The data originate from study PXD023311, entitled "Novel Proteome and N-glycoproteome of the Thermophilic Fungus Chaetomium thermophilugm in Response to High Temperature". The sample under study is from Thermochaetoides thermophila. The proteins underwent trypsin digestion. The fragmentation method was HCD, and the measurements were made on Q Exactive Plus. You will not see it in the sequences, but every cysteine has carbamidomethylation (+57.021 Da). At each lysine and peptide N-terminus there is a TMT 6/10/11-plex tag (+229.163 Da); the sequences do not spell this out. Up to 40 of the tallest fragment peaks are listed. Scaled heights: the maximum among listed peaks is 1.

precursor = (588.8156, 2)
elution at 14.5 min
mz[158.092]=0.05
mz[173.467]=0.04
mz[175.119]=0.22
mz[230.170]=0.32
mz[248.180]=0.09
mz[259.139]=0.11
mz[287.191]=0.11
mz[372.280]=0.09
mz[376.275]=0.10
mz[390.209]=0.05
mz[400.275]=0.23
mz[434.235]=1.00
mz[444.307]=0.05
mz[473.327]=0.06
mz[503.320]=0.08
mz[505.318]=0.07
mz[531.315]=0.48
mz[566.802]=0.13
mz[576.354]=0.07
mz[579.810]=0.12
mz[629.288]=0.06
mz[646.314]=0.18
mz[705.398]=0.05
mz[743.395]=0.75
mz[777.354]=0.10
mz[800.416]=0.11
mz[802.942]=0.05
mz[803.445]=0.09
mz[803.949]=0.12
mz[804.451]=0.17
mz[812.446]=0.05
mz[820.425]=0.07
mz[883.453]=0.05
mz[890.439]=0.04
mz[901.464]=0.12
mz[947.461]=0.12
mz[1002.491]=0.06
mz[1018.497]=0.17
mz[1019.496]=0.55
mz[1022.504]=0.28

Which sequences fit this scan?
1. GLMPDGTTR (99%)

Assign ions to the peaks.
y1: 175.119
y4: 434.235
y6: 646.314
y7: 777.354
y8: 890.439
b1: 287.191
b2: 400.275
b3: 531.315
b5: 743.395
b6: 800.416
b7: 901.464
y1-NH3: 158.092
y2-NH3: 259.139
y6-NH3: 629.288
b7-H2O: 883.453
a2: 372.280
a3: 503.320
precursor-H2O++: 579.810
cleaved tag: 230.170

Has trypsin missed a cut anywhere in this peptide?
There are none.

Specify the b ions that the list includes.
b1, b2, b3, b5, b6 and b7.